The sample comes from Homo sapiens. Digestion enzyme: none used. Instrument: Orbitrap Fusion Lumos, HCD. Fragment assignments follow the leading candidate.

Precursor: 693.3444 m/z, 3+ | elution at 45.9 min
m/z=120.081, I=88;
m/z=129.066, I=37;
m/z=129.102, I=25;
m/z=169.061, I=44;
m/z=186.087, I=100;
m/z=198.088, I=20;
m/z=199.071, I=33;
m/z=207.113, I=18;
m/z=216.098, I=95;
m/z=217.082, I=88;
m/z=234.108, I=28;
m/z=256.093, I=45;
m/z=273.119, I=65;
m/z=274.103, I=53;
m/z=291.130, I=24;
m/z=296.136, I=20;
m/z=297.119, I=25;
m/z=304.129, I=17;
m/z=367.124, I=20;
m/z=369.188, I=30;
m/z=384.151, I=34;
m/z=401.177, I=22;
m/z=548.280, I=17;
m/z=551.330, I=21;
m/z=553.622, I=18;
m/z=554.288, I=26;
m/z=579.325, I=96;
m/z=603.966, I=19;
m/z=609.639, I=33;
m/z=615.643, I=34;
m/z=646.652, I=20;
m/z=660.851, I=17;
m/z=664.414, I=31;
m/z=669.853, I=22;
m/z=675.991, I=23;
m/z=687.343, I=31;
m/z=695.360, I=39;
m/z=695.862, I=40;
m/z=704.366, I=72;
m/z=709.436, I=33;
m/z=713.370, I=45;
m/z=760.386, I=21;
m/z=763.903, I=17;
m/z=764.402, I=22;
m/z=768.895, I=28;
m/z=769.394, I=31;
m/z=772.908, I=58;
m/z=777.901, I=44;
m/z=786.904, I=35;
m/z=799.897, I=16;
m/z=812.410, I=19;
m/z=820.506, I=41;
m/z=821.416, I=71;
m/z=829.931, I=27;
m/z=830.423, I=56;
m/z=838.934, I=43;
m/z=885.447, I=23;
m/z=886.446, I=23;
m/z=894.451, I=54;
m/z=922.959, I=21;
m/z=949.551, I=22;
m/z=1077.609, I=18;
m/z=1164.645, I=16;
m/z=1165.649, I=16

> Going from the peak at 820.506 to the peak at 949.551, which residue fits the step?
It works out to 129.045, which fits glutamate (E) (residue mass 129.043).

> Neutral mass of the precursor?
By the relation M = (m/z − 1.00728) × 3, M is 2077.011 Da.

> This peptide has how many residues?
It contains 19 residues.

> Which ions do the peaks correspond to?
y2+ +QS = 234.108; y3+ +G = 291.130; b3+ +[-17.0265]-QTR = 369.188; b5+ +PI = 579.325; b7+ +LK = 820.506; b8+ +E = 949.551; b9+ +Q = 1077.609; b10+ +S = 1164.645; b12++ +SS = 669.853; b13++ +S = 713.370; b14++ +F = 786.904; b15++ +S = 830.423; b16++ +Q = 894.451; b17++ +G = 922.959; y2-H2O+ = 216.098; y2-NH3+ = 217.082; y3-H2O+ = 273.119; y3-NH3+ = 274.103; y4-H2O+ = 401.177; b12-H2O++ = 660.851; b13-H2O++ = 704.366; b14-H2O++ = 777.901; b15-H2O++ = 821.416; b16-H2O++ = 885.447; a5+ = 551.330; prec-H2O+++ = 687.343; internal QG = 186.087; imm F = 120.081; b10+ isotope = 1165.649

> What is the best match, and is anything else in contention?
[-17.0265]-QTRPILKEQSSSSFSQGQS (prob. 99%)

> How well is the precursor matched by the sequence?
Error +1.8 ppm vs. calculated m/z 693.3431.

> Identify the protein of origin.
Keratin, type I cytoskeletal 16 (KRT16, P08779), residues 454 to 472.

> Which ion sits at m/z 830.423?
The peak at m/z 830.423 is assigned to b15++, which represents the first 15 residues (QTRPILKEQSSSSFS), charge 2+.

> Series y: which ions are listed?
y2 and y3.